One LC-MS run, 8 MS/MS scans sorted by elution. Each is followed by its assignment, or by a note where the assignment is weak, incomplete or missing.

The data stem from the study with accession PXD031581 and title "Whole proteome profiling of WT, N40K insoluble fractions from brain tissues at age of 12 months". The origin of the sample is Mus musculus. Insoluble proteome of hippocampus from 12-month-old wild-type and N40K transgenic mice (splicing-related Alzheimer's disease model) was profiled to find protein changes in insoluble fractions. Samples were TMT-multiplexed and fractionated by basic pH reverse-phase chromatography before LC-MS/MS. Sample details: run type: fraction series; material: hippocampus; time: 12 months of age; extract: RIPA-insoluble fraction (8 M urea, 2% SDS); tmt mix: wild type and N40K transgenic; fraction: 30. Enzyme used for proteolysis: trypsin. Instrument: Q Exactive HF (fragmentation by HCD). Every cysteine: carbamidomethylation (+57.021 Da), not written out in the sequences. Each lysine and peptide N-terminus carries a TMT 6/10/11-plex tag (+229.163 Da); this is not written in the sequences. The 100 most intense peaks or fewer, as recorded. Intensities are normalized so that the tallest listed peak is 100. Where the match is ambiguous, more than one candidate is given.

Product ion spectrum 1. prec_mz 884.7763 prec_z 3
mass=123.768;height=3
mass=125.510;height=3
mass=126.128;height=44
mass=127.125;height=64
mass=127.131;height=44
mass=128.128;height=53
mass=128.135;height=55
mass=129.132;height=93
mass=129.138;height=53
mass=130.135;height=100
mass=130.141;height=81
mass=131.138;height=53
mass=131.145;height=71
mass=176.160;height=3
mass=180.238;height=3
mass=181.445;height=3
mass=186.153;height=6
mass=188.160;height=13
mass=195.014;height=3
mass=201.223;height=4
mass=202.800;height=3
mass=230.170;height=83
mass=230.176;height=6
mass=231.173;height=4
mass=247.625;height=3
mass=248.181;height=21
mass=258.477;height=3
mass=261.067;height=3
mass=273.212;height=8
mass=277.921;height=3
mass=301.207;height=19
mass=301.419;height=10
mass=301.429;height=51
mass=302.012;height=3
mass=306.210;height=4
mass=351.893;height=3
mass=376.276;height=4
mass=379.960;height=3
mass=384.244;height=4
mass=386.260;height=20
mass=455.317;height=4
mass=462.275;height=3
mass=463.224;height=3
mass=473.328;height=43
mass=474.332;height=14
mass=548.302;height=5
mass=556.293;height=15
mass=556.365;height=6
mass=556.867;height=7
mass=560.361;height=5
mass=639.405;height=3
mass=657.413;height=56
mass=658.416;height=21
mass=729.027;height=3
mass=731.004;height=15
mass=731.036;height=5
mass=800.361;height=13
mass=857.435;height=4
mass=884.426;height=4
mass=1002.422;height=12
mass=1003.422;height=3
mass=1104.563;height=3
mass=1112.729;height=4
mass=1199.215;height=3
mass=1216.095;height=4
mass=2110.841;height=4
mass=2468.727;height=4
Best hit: AM(ox)GDEDSDESGGGSPKPSPK via the M+1 peak, probable, 90%
Mods: oxidation on M2
Marked peaks: reporter ion 126.13; reporter ion 127.13; reporter ion 127.13; reporter ion 128.13; reporter ion 128.14; reporter ion 129.13; reporter ion 129.14; reporter ion 130.14; reporter ion 130.14; reporter ion 131.14; reporter ion 131.15; tag ion 230.17; tag ion+i 231.17; a1 273.21; b1 301.21; y1 376.28; b2-CH4SO 384.24; y2-H2O 455.32; y2 473.33; y2+i 474.33; b4-CH4SO 556.29; y6(2+) 556.37; y6(2+)+i 556.87; y3 560.36; y4-H2O 639.41; y4 657.41; y4+i 658.42; b6-CH4SO 800.36; b8-CH4SO 1002.42; b8-CH4SO+i 1003.42

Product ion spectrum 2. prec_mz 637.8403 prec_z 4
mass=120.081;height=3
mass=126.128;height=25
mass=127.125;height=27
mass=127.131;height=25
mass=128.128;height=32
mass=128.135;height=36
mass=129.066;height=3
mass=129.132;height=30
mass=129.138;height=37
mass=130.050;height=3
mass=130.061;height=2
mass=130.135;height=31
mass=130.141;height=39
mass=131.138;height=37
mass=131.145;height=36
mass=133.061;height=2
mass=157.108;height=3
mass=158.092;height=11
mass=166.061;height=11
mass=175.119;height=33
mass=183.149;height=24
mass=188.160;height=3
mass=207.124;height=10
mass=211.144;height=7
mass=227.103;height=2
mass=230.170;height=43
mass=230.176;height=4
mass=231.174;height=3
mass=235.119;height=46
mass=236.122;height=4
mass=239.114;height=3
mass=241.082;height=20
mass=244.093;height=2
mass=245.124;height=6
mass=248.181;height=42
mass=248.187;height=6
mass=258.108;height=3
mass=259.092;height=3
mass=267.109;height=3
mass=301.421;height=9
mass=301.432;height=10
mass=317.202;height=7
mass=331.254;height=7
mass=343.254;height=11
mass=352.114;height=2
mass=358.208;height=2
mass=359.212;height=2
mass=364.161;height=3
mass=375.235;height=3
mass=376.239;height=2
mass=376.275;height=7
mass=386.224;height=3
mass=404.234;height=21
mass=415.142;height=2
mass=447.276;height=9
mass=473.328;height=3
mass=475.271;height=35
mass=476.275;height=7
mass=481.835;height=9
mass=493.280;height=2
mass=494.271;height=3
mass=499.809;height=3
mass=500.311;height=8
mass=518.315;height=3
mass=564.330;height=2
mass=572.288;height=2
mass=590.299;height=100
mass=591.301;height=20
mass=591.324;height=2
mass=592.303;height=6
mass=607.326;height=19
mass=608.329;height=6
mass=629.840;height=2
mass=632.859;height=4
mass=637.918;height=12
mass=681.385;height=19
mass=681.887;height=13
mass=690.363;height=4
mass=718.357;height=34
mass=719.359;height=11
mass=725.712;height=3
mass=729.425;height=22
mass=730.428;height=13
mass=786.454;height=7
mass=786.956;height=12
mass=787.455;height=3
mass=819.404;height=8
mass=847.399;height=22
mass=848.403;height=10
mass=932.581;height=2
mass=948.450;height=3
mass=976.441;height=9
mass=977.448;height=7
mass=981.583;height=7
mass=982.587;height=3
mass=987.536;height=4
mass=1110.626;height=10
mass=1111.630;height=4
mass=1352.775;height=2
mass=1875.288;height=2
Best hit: SSADQEEPLPHELRPSAVLSR via the M+1 peak, secure, 99%
Mods: only the fixed ones
Marked peaks: reporter ion 126.13; reporter ion 127.13; reporter ion 127.13; reporter ion 128.13; reporter ion 128.14; reporter ion 129.13; reporter ion 129.14; reporter ion 130.14; reporter ion 130.14; reporter ion 131.14; reporter ion 131.15; y1-H2O 157.11; y1-NH3 158.09; y1 175.12; internal PL-CO 183.15; internal PH-CO 207.12; internal PL 211.14; internal EP 227.10; tag ion 230.17; tag ion+i 231.17; internal PH 235.12; internal PH+i 236.12; internal HE-CO 239.11; internal EE-H2O 241.08; internal DQ 244.09; y2-NH3 245.12; internal QE 258.11; internal EE 259.09; internal HE 267.11; b1 317.20; y3-NH3 358.21; internal PHE 364.16; y3 375.24; b2-H2O 386.22; b2 404.23; a3 447.28; b3 475.27; b3+i 476.28; y9(2+) 499.81; y9(2+)+i 500.31; y10(2+) 564.33; b4-H2O 572.29; b4 590.30; b4+i 591.30; b4+2i 592.30; y11(2+) 632.86; y12(2+) 681.39; y12(2+)+i 681.89; a5 690.36; b5 718.36; b5+i 719.36; y7 729.43; y7+i 730.43; y14(2+) 786.45; y14(2+)+i 786.96; y14(2+)+2i 787.46; a6 819.40; b6 847.40; b6+i 848.40; a7 948.45; b7 976.44; b7+i 977.45; y9-NH3 981.58; y9-NH3+i 982.59; y10-NH3 1110.63; y10-NH3+i 1111.63

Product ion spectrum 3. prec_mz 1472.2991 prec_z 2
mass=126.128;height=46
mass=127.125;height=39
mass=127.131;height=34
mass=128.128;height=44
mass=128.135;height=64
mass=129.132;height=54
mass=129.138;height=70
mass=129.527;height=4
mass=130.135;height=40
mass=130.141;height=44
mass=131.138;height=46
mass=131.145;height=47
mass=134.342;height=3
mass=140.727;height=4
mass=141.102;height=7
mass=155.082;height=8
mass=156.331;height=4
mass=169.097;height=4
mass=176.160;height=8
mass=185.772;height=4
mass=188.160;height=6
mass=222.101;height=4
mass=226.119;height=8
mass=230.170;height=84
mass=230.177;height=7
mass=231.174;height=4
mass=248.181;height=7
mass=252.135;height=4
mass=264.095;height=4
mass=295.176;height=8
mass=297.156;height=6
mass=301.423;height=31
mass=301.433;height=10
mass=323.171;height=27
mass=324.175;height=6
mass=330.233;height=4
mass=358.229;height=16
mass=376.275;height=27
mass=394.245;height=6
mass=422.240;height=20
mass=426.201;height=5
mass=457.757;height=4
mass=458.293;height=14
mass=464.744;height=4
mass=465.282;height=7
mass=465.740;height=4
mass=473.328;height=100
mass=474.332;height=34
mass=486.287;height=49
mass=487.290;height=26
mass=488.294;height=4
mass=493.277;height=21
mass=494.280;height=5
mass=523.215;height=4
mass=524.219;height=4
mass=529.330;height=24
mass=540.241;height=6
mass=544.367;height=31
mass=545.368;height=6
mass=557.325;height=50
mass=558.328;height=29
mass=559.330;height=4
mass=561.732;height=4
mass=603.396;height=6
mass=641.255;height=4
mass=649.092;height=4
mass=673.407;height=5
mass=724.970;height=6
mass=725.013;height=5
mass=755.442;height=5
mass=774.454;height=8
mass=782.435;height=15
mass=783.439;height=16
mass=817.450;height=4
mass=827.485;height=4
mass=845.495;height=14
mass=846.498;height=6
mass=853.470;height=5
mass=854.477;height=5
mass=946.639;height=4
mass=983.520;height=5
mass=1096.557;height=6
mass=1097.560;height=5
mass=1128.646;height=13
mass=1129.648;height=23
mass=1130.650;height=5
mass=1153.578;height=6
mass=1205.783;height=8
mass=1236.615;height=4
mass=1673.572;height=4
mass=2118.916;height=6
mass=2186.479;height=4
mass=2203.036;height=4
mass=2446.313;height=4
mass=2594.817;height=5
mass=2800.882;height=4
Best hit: QGAAPQAENGPAPGPAVAPSVATEAPK via the M+2 peak, secure, 99%
Mods: only the fixed ones
Marked peaks: reporter ion 126.13; reporter ion 127.13; reporter ion 127.13; reporter ion 128.13; reporter ion 128.14; reporter ion 129.13; reporter ion 129.14; reporter ion 130.14; reporter ion 130.14; reporter ion 131.14; reporter ion 131.15; internal AP-CO 141.10; internal GP 155.08; internal AP 169.10; internal PQ 226.12; tag ion 230.17; tag ion+i 231.17; internal PGP 252.14; internal APQ 297.16; internal GPAP 323.17; internal GPAP+i 324.18; a1 330.23; b1 358.23; y1 376.28; internal PGPAV 422.24; internal PQAE 426.20; a3 458.29; y2 473.33; y2+i 474.33; b3 486.29; b3+i 487.29; b3+2i 488.29; internal PGPAVA 493.28; internal PGPAVA+i 494.28; a4 529.33; internal PQAEN 540.24; y3 544.37; y3+i 545.37; b4 557.33; b4+i 558.33; b4+2i 559.33; y4 673.41; y5 774.45; b6 782.44; b6+i 783.44; y6-H2O 827.49; y6 845.50; y6+i 846.50; b7 853.47; b7+i 854.48; b9 1096.56; b9+i 1097.56; y9 1128.65; y9+i 1129.65; y9+2i 1130.65; b10 1153.58

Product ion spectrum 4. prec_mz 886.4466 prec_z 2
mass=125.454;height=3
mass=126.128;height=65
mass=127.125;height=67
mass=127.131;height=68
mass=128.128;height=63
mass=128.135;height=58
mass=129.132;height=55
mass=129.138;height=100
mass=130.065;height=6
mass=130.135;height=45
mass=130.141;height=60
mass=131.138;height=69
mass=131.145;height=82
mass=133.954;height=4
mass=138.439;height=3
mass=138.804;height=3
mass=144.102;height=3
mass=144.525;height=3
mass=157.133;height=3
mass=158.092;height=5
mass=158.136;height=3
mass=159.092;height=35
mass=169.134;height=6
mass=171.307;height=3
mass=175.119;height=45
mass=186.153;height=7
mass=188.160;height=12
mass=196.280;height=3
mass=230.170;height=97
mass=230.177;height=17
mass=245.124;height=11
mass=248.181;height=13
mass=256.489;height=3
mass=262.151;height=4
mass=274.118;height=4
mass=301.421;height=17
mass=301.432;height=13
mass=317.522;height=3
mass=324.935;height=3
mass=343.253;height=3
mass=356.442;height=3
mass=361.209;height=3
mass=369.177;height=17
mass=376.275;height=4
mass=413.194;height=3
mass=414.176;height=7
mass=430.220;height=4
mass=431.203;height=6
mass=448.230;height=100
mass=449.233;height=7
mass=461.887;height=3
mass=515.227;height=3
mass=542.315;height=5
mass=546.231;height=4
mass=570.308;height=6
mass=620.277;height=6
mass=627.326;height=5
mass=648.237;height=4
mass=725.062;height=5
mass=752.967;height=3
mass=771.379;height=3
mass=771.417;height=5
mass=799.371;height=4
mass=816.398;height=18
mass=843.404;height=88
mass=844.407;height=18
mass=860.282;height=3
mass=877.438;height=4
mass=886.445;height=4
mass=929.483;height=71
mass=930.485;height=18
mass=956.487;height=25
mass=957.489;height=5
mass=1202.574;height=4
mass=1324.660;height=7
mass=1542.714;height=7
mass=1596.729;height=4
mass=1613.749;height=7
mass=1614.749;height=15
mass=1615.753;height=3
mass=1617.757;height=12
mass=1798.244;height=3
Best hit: PGGEGTDLPVGDWSR, secure, 99%
Mods: only the fixed ones
Marked peaks: reporter ion 126.13; reporter ion 127.13; reporter ion 127.13; reporter ion 128.13; reporter ion 128.14; reporter ion 129.13; reporter ion 129.14; reporter ion 130.14; reporter ion 130.14; reporter ion 131.14; reporter ion 131.15; y1-NH3 158.09; imm(W) 159.09; y1 175.12; tag ion 230.17; y2-NH3 245.12; y2 262.15; internal WS 274.12; internal PVGD 369.18; y3-H2O 430.22; y3-NH3 431.20; y3 448.23; y3+i 449.23; a4 542.32; y4-NH3 546.23; b4 570.31; y5 620.28; b5 627.33; y7-NH3 799.37; y7 816.40; b7 843.40; b7+i 844.41; prec-H2O(2+) 877.44; prec(2+) 886.45; y8 929.48; y8+i 930.49; b8 956.49; b8+i 957.49; y11 1202.57; b12 1324.66

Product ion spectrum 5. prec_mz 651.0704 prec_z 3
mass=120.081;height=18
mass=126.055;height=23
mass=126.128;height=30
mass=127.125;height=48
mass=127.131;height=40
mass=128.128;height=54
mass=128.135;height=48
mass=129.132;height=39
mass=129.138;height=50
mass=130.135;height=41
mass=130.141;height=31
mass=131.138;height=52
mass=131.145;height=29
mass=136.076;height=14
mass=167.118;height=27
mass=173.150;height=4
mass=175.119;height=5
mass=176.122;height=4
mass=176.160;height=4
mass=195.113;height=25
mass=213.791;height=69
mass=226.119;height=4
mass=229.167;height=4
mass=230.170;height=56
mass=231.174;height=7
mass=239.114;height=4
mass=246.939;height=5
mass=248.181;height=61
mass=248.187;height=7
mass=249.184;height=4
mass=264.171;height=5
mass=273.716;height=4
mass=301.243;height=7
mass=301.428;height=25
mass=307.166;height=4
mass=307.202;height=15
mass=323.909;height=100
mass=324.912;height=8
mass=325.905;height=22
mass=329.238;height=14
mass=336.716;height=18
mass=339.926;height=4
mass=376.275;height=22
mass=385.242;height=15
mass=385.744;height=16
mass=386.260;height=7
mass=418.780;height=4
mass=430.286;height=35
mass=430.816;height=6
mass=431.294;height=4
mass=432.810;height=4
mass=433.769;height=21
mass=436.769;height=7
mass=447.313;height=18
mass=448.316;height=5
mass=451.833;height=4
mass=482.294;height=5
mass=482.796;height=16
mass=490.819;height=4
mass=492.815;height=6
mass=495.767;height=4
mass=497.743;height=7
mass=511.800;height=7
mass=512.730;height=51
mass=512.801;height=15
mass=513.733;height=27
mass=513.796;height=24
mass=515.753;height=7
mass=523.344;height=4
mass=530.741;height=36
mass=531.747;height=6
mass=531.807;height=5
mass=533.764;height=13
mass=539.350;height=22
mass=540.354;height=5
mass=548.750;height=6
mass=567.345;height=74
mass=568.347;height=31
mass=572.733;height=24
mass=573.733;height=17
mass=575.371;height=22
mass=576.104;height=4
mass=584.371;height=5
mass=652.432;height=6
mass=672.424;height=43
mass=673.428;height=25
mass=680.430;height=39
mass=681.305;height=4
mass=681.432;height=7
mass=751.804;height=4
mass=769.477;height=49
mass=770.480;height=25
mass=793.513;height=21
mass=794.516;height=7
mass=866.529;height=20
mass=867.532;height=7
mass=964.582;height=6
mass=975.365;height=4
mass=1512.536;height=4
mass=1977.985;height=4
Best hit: VTHLLPPPPPPQAK via the M+1 peak, secure, 99%
Mods: only the fixed ones
Marked peaks: reporter ion 126.13; reporter ion 127.13; reporter ion 127.13; reporter ion 128.13; reporter ion 128.14; reporter ion 129.13; reporter ion 129.14; reporter ion 130.14; reporter ion 130.14; reporter ion 131.14; reporter ion 131.15; tag ion 230.17; tag ion+i 231.17; a1 301.24; b1 329.24; y4(2+) 336.72; y1 376.28; y5(2+) 385.24; y5(2+)+i 385.74; b2 430.29; b2+i 431.29; y6(2+) 433.77; y2 447.31; y2+i 448.32; y7(2+) 482.29; y7(2+)+i 482.80; a3 539.35; a3+i 540.35; b3 567.35; b3+i 568.35; y3 575.37; a4 652.43; y4 672.42; y4+i 673.43; b4 680.43; b4+i 681.43; y5 769.48; y5+i 770.48; b5 793.51; b5+i 794.52; y6 866.53; y6+i 867.53

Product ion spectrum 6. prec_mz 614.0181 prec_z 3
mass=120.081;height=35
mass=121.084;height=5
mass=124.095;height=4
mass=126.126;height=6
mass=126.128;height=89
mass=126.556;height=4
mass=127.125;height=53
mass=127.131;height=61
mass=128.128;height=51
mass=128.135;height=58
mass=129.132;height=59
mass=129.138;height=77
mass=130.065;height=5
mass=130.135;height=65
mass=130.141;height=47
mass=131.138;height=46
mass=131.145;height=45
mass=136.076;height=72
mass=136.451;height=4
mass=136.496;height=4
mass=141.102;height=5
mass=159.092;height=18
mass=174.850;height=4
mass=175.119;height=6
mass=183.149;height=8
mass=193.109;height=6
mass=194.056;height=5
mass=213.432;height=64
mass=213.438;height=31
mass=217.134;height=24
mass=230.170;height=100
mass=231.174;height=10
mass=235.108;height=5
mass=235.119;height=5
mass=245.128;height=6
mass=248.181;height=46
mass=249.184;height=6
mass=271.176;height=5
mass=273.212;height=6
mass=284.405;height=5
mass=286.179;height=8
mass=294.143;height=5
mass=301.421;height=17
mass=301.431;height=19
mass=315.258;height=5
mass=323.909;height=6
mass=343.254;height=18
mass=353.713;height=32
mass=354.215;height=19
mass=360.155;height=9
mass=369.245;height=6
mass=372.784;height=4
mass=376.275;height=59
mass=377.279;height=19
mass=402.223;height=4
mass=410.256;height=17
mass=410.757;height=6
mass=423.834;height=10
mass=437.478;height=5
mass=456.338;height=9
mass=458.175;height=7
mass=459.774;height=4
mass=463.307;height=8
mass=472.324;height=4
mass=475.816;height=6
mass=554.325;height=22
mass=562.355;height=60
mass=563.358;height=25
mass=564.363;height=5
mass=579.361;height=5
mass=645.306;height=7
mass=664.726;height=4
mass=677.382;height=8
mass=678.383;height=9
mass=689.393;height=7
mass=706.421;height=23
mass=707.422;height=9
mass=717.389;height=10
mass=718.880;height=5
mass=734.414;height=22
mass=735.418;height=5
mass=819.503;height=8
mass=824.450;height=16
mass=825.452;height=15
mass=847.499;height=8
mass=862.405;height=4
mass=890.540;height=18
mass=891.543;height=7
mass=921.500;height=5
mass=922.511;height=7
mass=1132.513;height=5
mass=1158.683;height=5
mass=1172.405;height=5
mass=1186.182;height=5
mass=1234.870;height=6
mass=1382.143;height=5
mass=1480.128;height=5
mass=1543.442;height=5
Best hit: RANYLAPFDWK via the M+1 peak, secure, 99%
Mods: only the fixed ones
Marked peaks: imm(F) 120.08; imm(F)+i 121.08; reporter ion 126.13; reporter ion 126.13; reporter ion 127.13; reporter ion 127.13; reporter ion 128.13; reporter ion 128.14; reporter ion 129.13; reporter ion 129.14; reporter ion 130.14; reporter ion 130.14; reporter ion 131.14; reporter ion 131.15; imm(Y) 136.08; imm(W) 159.09; tag ion 230.17; tag ion+i 231.17; b3(2+) 286.18; internal PFD 360.16; y1 376.28; y1+i 377.28; b6(2+) 459.77; b3-NH3 554.33; y2 562.36; y2+i 563.36; y2+2i 564.36; y3 677.38; y3+i 678.38; a4 706.42; a4+i 707.42; b4-NH3 717.39; y10-NH3(2+) 718.88; b4 734.41; b4+i 735.42; a5 819.50; y4 824.45; y4+i 825.45; b5 847.50; y5 921.50; y5+i 922.51

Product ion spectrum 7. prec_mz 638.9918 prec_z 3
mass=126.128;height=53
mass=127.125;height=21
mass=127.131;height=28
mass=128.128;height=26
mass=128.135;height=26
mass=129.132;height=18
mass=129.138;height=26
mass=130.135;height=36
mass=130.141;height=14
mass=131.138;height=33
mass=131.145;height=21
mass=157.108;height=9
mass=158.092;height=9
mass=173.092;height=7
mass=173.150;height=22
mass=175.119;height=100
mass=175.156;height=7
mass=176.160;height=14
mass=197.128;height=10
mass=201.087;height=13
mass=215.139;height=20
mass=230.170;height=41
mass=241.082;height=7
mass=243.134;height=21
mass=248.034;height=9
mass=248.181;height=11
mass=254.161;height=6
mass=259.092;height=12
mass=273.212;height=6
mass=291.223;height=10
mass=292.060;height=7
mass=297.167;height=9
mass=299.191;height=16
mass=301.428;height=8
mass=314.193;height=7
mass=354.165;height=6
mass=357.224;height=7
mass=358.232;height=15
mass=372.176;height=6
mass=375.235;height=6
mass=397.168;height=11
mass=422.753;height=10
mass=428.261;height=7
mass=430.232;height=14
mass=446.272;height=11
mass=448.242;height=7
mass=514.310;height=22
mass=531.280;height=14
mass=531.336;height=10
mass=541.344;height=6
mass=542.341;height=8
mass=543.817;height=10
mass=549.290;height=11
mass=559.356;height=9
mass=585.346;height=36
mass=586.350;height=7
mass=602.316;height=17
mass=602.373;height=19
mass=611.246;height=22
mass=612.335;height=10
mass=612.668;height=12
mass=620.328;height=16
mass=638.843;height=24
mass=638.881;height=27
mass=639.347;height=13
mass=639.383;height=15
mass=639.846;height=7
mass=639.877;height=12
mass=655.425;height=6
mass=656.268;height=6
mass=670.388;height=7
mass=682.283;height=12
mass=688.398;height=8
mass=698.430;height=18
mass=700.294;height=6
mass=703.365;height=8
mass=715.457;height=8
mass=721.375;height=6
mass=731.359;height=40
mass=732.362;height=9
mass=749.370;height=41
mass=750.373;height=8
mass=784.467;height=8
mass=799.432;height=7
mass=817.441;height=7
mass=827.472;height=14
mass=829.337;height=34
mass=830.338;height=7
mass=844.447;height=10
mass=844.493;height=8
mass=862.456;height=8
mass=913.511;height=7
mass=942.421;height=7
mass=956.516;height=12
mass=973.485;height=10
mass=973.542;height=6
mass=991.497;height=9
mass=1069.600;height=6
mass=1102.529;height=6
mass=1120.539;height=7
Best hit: S(ph)MTAELEELASIRR, probable, 95%
Mods: phosphorylation on S1
Marked peaks: reporter ion 126.13; reporter ion 127.13; reporter ion 127.13; reporter ion 128.13; reporter ion 128.14; reporter ion 129.13; reporter ion 129.14; reporter ion 130.14; reporter ion 130.14; reporter ion 131.14; reporter ion 131.15; y1-H2O 157.11; y1-NH3 158.09; internal TA 173.09; y1 175.12; internal AE 201.09; internal EL-CO 215.14; tag ion 230.17; internal EE-H2O 241.08; internal EL 243.13; internal EE 259.09; y2-NH3 314.19; internal ELE-H2O 354.17; internal SIR 357.22; y6(2+) 358.23; internal ELE 372.18; b1 397.17; y7(2+) 422.75; internal ASIR 428.26; b2-H3PO4 430.23; y4-NH3 514.31; b3-H3PO4 531.28; y4 531.34; y9(2+) 543.82; y5-NH3 585.35; y5-NH3+i 586.35; b4-H3PO4 602.32; y5 602.37; b3-H2O 611.25; b4-H2O 682.28; y6-NH3 698.43; b4 700.29; y6 715.46; b5-H3PO4 731.36; b5-H3PO4+i 732.36; y7-NH3 827.47; b5 829.34; b5+i 830.34; b6-H3PO4 844.45; y7 844.49; b6 942.42; y8-NH3 956.52; b7-H3PO4 973.49; y8 973.54; y9-NH3 1069.60; b8-H3PO4 1102.53

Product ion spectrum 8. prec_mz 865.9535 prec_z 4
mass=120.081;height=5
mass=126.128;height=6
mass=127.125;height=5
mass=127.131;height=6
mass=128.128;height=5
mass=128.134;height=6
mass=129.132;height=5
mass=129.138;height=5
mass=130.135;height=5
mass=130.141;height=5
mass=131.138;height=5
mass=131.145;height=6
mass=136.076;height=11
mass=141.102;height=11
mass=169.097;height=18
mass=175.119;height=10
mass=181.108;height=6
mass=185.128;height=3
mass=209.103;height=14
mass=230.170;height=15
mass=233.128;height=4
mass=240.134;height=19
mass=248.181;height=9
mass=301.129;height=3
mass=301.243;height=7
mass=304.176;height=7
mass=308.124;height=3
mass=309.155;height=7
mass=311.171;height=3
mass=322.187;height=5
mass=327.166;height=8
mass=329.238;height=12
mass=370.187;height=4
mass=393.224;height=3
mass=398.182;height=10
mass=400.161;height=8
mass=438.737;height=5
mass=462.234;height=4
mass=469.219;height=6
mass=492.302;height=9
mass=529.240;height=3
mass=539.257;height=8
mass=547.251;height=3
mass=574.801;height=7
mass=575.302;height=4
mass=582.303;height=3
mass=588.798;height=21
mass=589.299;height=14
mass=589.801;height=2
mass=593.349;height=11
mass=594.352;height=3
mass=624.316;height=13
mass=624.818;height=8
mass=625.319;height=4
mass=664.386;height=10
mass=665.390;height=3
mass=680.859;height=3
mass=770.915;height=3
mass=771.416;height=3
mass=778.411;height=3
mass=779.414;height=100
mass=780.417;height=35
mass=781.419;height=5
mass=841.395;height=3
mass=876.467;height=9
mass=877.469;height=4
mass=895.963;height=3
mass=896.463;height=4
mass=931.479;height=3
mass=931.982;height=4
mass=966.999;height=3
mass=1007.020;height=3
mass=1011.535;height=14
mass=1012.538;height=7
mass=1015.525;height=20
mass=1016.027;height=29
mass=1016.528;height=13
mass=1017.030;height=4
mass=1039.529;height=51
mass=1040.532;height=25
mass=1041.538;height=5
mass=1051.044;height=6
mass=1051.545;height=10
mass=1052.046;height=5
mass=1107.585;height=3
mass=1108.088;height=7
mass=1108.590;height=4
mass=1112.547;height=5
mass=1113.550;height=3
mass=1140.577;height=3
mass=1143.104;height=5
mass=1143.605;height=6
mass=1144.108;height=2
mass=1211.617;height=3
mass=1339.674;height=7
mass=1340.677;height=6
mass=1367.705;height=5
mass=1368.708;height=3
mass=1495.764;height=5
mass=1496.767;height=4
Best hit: VYTADPYHALAPAASYGVGAVASLYR(me2)GGYSR, uncertain, 40%
Marked peaks: reporter ion 126.13; reporter ion 127.13; reporter ion 127.13; reporter ion 128.13; reporter ion 128.13; reporter ion 129.13; reporter ion 129.14; reporter ion 130.14; reporter ion 130.14; reporter ion 131.14; reporter ion 131.15; imm(Y) 136.08; internal AP-CO 141.10; internal AP 169.10; y1 175.12; internal HA-CO 181.11; internal AL 185.13; internal HA 209.10; tag ion 230.17; internal APA 240.13; internal YH 301.13; a1 301.24; internal SYG 308.12; internal APAA 311.17; internal HAL 322.19; internal PAAS 327.17; b1 329.24; internal HALA 393.22; internal PYH 398.18; internal PYHA 469.22; b2 492.30; y5 539.26; internal PAASYG 547.25; internal PYHAL 582.30; b8(2+) 588.80; b8(2+)+i 589.30; b8(2+)+2i 589.80; b3 593.35; b3+i 594.35; b9(2+) 624.32; b9(2+)+i 624.82; b9(2+)+2i 625.32; b4 664.39; b4+i 665.39; b10(2+) 680.86; y15(2+) 770.92; y15(2+)+i 771.42; b5 779.41; b5+i 780.42; b5+2i 781.42; b6 876.47; b6+i 877.47; y17(2+) 895.96; y17(2+)+i 896.46; y18(2+) 931.48; y18(2+)+i 931.98; y19(2+) 967.00; y20-NH3(2+) 1007.02; a7 1011.54; a7+i 1012.54; y20(2+) 1015.53; y20(2+)+i 1016.03; y20(2+)+2i 1016.53; y20(2+)+3i 1017.03; b7 1039.53; b7+i 1040.53; b7+2i 1041.54; y21(2+) 1051.04; y21(2+)+i 1051.55; y21(2+)+2i 1052.05; y22(2+) 1107.59; y22(2+)+i 1108.09; y22(2+)+2i 1108.59; y10-NH3 1140.58; y23(2+) 1143.10; y23(2+)+i 1143.61; y23(2+)+2i 1144.11; y13-NH3 1367.71; y13-NH3+i 1368.71